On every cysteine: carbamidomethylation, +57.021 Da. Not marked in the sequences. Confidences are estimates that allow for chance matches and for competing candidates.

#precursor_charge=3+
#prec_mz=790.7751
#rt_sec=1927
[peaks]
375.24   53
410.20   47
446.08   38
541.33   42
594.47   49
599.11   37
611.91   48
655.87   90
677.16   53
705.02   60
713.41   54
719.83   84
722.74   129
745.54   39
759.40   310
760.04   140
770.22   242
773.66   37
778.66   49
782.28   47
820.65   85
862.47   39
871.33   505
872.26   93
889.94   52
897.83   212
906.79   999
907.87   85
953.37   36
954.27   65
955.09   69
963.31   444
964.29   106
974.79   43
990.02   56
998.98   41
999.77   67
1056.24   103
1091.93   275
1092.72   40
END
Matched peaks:
655.87,y12^2+
719.83,y13^2+ +Q
770.22,y14^2+ +T
820.65,y15^2+ +T
871.33,y16^2+ +T
906.79,y17^2+ +A
963.31,y18^2+ +L
1056.24,y20^2+ +DA
1091.93,y21^2+ +A
375.24,b4
446.08,b5 +A
713.41,b8-H2O
897.83,y17-H2O^2+ or y17-NH3^2+
Peptide: STADALATTTQVVNGELAKPVRK (probable)
Modified residues: none
Elemental formula: C101H176N30O35
Precursor mass error: +5.1 ppm
Matched intensity: 63%
Backbone bonds with an ion: 10 of 22
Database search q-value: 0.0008
Precursor neutral mass: 2369.303 Da
Order not shown by the fragments: S1-T2, V12-K23

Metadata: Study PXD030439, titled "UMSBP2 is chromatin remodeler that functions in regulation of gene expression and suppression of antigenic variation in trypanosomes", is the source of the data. Species sampled: Trypanosoma brucei. Experimental condition: material: cell lysate; treatment: affinity pull-down with TbUMSBP2 bait; extract: high-salt eluate, SDS-PAGE gel band, tryptic digest. Protease: trypsin. Instrument and fragmentation method: LTQ Orbitrap, CID. Expect fragment mass errors of up to 0.5 m/z.